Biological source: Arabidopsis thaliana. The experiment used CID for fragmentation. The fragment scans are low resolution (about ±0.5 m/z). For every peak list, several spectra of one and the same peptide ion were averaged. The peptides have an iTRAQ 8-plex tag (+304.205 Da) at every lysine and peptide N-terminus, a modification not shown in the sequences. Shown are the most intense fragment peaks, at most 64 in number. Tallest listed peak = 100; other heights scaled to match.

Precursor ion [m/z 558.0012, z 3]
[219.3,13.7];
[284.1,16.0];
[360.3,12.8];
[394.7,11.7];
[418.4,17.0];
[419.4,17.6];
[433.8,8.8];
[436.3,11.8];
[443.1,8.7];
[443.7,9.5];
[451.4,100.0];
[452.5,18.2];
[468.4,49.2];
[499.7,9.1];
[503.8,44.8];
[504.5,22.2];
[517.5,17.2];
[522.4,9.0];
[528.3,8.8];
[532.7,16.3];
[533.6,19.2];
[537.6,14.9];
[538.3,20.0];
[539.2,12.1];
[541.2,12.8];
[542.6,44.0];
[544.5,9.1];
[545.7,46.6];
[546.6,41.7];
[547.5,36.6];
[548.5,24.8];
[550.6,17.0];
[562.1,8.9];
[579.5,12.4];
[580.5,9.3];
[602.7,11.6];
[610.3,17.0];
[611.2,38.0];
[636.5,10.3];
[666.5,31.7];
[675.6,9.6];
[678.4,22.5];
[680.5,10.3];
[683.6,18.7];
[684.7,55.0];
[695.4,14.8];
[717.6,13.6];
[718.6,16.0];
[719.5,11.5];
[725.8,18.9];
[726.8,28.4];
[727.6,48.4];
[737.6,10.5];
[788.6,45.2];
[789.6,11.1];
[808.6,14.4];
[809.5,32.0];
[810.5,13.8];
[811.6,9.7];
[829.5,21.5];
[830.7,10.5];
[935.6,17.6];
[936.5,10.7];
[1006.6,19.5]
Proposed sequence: IVAEAFASQK - 0.99
Formula: C62[13C]14H126N18[15N]2O21 | Explained intensity: 38% | Bonds covered: 9 of 9 | Protein: Cyclase-associated protein 1 (CAP1, O65902) | Position in protein: 81-90 | Order taken from the database: none
Assigned peaks: 418.4 -> b1, 443.1 -> y5²⁺, 451.4 -> y1, 452.5 -> y1 M+1, 468.4 -> b6²⁺, 503.8 -> b7²⁺, 517.5 -> b2, 542.6 -> y7²⁺, 579.5 -> y2, 611.2 -> b9²⁺, 666.5 -> y3, 717.6 -> b4, 737.6 -> y4, 788.6 -> b5, 789.6 -> b5 M+1, 935.6 -> b6, 936.5 -> b6 M+1, 1006.6 -> b7